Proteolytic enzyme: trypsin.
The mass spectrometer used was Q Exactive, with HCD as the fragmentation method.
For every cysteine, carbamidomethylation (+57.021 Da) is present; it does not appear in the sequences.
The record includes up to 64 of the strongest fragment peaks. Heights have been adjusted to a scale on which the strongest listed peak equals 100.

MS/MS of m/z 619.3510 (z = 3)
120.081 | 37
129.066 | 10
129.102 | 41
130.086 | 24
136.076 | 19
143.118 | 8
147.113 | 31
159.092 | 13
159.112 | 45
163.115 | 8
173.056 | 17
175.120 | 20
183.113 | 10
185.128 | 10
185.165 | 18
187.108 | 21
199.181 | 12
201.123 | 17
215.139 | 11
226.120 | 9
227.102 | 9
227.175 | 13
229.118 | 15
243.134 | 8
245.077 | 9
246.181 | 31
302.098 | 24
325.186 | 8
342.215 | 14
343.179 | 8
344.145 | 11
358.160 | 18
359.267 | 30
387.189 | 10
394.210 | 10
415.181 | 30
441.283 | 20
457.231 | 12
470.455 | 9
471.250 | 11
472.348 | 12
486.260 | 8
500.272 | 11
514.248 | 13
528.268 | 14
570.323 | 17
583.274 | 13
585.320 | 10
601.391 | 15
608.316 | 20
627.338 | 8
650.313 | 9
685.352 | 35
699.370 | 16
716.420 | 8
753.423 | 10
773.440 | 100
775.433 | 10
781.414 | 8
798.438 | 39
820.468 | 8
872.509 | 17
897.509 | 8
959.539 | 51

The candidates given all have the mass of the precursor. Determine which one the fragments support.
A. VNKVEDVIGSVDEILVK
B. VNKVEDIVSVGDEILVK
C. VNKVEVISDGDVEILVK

B - VNKVEDIVSVGDEILVK. The b and y ion matches total 13 for A, 16 for B and 9 for C.

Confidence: high
Explained peaks:
129.102	y1-H2O
130.086	y1-NH3
147.113	y1
159.112	VS-CO internal
173.056	GD internal
187.108	VS internal
199.181	IL-CO internal
201.123	VE-CO internal
215.139	EI-CO internal
227.175	IL internal
229.118	VE internal
243.134	EI internal
245.077	ED internal
246.181	y2
302.098	GDE internal
325.186	b3-NH3
342.215	b3
343.179	b6^2
344.145	VED internal
358.160	EDI internal
359.267	y3
415.181	GDEI internal
441.283	b4
457.231	VEDI internal
472.348	y4
570.323	b5
601.391	y5
685.352	b6
699.370	y13-H2O^2
716.420	y6
773.440	y7
781.414	b7-NH3
798.438	b7
872.509	y8
897.509	b8
959.539	y9